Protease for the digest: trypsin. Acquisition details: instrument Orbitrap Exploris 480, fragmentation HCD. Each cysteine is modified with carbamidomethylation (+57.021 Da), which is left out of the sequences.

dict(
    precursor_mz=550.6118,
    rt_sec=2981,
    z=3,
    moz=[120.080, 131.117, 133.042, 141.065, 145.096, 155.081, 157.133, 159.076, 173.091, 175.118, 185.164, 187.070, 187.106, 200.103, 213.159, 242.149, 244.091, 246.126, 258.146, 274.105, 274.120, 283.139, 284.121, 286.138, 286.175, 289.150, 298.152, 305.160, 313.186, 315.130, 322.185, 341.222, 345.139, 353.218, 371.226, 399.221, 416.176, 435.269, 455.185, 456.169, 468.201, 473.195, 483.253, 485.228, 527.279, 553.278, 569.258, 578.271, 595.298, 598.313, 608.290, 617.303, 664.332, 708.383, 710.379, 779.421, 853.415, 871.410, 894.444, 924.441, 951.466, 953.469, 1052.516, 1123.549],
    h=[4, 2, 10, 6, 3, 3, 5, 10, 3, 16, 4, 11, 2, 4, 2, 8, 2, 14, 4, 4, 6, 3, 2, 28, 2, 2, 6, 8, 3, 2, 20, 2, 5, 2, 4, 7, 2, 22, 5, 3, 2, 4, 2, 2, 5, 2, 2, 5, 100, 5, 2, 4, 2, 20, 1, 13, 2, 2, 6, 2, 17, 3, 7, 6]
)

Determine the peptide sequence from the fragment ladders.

Converting the precursor at m/z 550.6118 (3+) to neutral mass gives 1648.814 Da.

y series from the C-terminal end, starting value H2O + H+ (19.018):
y1 175.118: +156.100 = R
y2 322.185: +147.067 = F
y3 435.269: +113.084 = L/I
y4 595.298: +160.029 = C(+57.02)
y5 708.383: +113.085 = L/I
y6 779.421: +71.038 = A
y7 894.444: +115.023 = D
y8 951.466: +57.022 = G
y9 1052.516: +101.050 = T
y10 1123.549: +71.033 = A
From the final y ion to the whole peptide (MH+): 526.27 = an open gap

For the b series, read from the N-terminus and start from a proton (1.007):
b ion 187.070: +186.063 = a gap that could be W, or A + D, or E + G
b ion 286.138: +99.068 = V
b ion 399.221: +113.083 = L/I
b ion 527.279: +128.058 = Q
b ion 598.313: +71.034 = A
b ion 871.410: +273.097 = a gap that could be C(+57.02) + L/I, or S + W

From these steps alone: (186.063 Da)VLQATGDALCLFR. L stands for leucine or isoleucine, which have the same mass.

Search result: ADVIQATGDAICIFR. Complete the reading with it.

186.063 = AD (calculated 186.064)
The peptide's calculated mass is 1648.824 Da.

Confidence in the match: confident
Peak identities: imm F 120.08; imm C(cam) 133.04; int AT-CO 145.10; int AT-H2O 155.08; a2 159.08; int AT 173.09; y1 175.12; int VI-CO 185.16; b2 187.07; int QA 200.10; int VI 213.16; int IQ 242.15; int GDA 244.09; int IC-CO 246.13; a3 258.15; int IC 274.12; b3 286.14; y4++ 298.15; y2-NH3 305.16; int IQA 313.19; y2 322.19; int ATGD 345.14; a4 371.23; b4 399.22; y3 435.27; b5 527.28; y10-H2O++ 553.28; y4-NH3 578.27; y4 595.30; b6 598.31; y11-H2O++ 617.30; y5 708.38; y6 779.42; b9 871.41; y7 894.44; b10-H2O 924.44; y8 951.47; y9 1052.52; y10 1123.55